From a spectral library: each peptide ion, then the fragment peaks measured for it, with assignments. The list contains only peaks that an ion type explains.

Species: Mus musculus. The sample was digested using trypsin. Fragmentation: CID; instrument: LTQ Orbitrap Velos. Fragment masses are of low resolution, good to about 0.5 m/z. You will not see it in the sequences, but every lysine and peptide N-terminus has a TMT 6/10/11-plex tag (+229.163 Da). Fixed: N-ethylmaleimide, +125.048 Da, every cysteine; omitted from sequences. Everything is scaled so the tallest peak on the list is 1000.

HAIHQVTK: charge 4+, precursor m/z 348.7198
272.97 <444> "b5+++"
305.99 <401> "b6+++"
339.78 <647> "b7+++"
367.24 <108> "b1+"
376.32 <436> "y1+"
377.24 <74> "y1+ isotope"
408.74 <898> "b5++"
458.42 <227> "b6++"
477.35 <1000> "y2+"
478.28 <177> "y2+ isotope"
513.44 <71> "y7++"
551.36 <130> "b3+"
Confidence in the match: 0.98